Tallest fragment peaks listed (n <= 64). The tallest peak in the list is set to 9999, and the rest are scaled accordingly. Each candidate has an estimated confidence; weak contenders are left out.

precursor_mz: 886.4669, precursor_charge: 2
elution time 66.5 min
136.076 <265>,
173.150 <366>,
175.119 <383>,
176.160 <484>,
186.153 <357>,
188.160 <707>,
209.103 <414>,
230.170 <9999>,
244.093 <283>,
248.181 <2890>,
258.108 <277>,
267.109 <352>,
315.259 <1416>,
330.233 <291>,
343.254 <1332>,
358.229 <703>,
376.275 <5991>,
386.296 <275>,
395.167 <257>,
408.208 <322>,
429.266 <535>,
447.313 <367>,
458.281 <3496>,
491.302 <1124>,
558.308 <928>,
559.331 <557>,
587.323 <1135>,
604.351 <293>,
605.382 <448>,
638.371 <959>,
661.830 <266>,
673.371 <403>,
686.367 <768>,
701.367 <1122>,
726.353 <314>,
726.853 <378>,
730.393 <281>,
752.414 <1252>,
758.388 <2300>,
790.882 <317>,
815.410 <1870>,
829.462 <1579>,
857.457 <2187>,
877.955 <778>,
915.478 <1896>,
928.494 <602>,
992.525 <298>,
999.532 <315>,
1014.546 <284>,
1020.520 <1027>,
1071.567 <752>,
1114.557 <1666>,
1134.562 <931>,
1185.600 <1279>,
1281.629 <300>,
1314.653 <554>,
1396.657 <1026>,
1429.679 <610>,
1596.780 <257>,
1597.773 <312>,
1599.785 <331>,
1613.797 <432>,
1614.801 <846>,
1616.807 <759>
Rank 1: (tmt)-IDENGVYNFDK(tmt)
Conf.: 99%
Monoisotopic mass: 1770.9194 Da | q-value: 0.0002 | Neutral mass: 1770.919 Da | Residues the ladder does not order: none
Peak labels:
* 376.275 = y1
* 491.302 = y2
* 638.371 = y3
* 752.414 = y4
* 915.478 = y5
* 1014.546 = y6
* 1071.567 = y7
* 1185.600 = y8
* 1314.653 = y9
* 1429.679 = y10
* 343.254 = b1
* 458.281 = b2
* 587.323 = b3
* 701.367 = b4
* 758.388 = b5
* 857.457 = b6
* 1020.520 = b7
* 1134.562 = b8
* 1281.629 = b9
* 1396.657 = b10
* 315.259 = a1
* 559.331 = a3
* 673.371 = a4
* 730.393 = a5
* 829.462 = a6
* 992.525 = a7
* 877.955 = precursor-NH3²⁺
* 244.093 = EN internal
* 136.076 = imm(Y)
* 230.170 = tag ion

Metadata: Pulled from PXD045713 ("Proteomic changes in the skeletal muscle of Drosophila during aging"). Sample from Drosophila melanogaster. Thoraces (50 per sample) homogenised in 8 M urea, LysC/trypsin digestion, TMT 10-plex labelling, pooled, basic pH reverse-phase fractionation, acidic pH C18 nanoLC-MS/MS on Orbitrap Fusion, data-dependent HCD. Sample details: run type: fraction series; strain: w1118; material: thorax (skeletal muscle), male; mixed conditions: age 1 week and 8 weeks; fraction: 13. The peptides result from digestion with trypsin. How were the spectra acquired? On Orbitrap Fusion, using HCD.